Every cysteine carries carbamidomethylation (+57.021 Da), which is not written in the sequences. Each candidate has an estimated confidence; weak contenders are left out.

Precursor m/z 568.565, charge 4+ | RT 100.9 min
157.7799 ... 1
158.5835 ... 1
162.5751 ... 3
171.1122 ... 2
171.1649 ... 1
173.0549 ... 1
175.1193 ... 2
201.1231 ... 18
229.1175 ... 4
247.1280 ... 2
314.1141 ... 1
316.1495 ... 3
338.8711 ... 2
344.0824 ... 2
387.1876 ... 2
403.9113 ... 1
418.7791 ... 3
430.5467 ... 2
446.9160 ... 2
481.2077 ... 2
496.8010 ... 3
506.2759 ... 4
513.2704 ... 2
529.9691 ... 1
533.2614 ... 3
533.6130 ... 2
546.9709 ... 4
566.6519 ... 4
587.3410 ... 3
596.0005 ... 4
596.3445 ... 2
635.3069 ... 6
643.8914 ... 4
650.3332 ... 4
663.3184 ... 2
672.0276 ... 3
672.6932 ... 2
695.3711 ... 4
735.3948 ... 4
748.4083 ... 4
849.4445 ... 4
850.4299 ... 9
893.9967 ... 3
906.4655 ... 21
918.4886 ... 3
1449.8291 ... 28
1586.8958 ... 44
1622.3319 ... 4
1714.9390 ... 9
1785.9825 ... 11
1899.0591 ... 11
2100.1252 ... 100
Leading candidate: GISDLAQHYLMKANITAIRR (secure, 99%)
Formula: C99H167N31O28S | Theoretical neutral mass: 2270.2318 Da | Cleavages seen: 10 of 19 | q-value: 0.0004 | Neutral mass: 2270.231 Da | Order taken from the database: G1-I2, M11-R19
Fragment assignments: b_2 171.1122, y_1 175.1193, int(ISD) 316.1495, y_10++ 587.3410, y_15+++ 596.0005, y_11++ 643.8914, y_17+++ 672.0276, y_12 1449.8291, y_13 1586.8958, y_14 1714.9390, y_15 1785.9825, y_16 1899.0591
Another precursor seems to contribute: DLGTLELMSR, 2+, precursor 567.80. Ions: b_2 229.1175, b_4 387.1876, y_4 506.2759, y_7 849.4445, y_8 906.4655

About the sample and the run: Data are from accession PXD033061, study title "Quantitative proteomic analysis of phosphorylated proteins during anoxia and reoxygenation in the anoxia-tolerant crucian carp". Organism(s): Carassius carassius. Sample details: material: brain; extract: phosphopeptides (TiO2 enrichment). Proteins were subjected to digestion with trypsin. These spectra were measured on Q Exactive.